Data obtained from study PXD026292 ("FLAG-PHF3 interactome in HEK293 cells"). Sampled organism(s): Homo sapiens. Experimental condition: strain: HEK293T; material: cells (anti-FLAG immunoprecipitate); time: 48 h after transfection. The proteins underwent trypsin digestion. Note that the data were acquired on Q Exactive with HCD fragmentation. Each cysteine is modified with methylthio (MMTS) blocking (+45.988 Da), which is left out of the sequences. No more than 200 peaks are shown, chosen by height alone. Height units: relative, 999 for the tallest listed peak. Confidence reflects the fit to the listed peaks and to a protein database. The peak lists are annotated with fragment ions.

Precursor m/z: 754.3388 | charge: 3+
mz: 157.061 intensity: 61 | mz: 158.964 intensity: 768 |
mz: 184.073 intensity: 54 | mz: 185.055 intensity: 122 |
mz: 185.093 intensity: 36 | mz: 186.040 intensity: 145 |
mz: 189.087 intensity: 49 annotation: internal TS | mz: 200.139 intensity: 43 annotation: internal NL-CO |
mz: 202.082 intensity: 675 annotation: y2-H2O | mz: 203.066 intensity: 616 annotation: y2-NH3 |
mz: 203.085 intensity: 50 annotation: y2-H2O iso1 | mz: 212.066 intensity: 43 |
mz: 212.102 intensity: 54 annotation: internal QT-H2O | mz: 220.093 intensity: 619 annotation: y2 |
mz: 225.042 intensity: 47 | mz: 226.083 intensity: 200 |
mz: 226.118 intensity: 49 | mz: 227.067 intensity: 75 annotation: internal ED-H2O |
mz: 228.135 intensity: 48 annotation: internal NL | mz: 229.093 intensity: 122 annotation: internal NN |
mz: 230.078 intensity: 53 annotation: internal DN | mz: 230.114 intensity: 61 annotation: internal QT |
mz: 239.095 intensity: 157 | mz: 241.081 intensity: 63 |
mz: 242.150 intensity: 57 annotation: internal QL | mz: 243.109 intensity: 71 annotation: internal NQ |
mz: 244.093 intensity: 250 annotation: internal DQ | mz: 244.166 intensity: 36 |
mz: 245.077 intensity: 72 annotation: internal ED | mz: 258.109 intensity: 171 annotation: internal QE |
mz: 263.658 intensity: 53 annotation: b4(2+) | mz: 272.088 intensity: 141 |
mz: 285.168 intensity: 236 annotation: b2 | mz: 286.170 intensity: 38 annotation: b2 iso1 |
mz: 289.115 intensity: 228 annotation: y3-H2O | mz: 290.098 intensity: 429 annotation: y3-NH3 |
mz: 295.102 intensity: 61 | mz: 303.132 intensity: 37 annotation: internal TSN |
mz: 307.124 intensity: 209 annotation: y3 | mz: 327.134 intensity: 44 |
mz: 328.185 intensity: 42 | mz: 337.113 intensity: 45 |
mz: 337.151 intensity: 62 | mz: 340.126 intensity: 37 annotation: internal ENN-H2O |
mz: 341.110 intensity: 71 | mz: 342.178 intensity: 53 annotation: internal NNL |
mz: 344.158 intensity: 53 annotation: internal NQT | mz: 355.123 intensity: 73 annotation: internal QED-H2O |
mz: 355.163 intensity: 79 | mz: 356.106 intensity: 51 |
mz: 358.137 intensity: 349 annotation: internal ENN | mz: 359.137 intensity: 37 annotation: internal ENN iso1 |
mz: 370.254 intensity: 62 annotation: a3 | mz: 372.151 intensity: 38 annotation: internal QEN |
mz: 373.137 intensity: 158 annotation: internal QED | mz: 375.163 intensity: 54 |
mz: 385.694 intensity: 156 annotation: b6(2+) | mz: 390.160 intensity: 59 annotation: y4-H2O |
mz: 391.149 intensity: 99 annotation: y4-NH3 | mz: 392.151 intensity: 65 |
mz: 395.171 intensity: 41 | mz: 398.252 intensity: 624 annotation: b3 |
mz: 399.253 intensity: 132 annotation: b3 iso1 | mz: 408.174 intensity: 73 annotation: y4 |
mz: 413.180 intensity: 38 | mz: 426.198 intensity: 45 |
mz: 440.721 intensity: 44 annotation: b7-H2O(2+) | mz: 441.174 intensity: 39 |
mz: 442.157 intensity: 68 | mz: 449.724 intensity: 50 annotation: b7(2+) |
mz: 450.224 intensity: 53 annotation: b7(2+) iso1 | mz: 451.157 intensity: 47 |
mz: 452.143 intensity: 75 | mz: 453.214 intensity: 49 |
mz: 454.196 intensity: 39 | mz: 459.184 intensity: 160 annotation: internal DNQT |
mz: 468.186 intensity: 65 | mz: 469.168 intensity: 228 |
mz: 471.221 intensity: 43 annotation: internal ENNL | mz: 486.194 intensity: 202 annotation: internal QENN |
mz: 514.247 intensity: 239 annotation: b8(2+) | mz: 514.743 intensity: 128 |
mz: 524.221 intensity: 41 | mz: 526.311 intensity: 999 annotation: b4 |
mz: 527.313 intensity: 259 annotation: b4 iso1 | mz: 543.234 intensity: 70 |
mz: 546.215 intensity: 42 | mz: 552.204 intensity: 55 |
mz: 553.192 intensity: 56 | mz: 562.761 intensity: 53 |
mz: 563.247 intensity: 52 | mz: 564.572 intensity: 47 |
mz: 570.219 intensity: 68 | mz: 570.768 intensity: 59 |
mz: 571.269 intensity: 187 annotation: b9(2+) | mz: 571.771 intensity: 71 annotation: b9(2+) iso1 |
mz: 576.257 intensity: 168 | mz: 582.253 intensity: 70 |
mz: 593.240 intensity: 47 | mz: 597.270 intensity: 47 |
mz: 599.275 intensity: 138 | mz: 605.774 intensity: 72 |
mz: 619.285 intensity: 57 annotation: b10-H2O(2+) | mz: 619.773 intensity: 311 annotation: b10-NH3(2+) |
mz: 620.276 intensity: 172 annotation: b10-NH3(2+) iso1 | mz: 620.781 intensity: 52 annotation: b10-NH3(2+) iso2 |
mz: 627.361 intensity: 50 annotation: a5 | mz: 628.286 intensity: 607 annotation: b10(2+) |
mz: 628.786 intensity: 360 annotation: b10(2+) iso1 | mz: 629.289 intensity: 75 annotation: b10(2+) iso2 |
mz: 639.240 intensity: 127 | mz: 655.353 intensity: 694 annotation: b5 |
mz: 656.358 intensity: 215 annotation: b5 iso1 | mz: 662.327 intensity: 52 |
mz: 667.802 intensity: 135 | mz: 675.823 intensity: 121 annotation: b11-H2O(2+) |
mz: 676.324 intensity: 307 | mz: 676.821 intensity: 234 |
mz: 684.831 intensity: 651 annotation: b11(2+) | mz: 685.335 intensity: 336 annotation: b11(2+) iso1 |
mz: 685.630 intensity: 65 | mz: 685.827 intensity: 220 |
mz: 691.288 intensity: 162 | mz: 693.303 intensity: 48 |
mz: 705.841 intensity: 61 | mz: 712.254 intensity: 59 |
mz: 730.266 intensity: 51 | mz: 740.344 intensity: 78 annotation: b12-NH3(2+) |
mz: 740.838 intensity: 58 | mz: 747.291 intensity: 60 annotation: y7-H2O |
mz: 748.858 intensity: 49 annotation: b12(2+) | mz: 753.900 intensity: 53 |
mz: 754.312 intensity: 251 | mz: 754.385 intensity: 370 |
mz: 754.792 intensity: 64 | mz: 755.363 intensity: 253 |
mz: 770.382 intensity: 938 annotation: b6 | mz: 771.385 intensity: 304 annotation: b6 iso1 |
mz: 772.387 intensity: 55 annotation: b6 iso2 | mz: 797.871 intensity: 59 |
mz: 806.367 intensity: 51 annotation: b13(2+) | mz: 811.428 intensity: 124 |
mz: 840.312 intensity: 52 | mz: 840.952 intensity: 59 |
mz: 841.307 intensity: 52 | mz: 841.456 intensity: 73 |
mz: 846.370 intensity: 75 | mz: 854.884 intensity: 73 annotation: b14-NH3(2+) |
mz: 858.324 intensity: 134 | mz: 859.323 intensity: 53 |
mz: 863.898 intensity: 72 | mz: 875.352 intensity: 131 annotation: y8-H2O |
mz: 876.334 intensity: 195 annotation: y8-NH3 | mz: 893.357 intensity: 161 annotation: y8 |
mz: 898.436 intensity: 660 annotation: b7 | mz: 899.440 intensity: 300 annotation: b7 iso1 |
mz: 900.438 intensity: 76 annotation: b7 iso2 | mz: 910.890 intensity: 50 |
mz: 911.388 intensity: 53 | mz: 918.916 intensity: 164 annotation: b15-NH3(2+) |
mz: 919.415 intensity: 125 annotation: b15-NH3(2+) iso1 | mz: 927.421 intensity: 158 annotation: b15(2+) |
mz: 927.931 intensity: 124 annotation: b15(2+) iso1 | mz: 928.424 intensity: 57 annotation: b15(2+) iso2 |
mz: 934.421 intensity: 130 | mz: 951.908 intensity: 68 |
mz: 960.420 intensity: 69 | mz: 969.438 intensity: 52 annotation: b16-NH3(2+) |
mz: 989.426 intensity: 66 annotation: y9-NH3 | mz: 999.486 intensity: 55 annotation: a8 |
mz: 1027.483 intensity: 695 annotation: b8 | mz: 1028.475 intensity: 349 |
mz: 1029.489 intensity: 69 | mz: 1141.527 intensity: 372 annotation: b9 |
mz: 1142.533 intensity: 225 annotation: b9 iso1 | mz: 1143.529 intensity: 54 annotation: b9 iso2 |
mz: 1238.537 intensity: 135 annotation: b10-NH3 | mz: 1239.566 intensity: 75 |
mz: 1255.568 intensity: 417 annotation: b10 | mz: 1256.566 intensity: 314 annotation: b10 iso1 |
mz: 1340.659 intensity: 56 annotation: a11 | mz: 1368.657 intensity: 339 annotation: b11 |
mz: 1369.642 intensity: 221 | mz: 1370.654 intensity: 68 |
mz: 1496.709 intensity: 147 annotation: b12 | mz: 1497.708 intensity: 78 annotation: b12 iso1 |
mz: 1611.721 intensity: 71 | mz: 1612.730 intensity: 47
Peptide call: RQLQEDQENNLQDNQTSNS
Certainty: high, 99%
Chemical formula: C87H141N31O40; Precursor mass error: -0.3 ppm; Intensity explained: 68%; Bonds covered: 15 of 18; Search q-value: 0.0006; Organism: Homo sapiens; Measured neutral mass: 2259.995 Da; Termini: one end was not made by the enzyme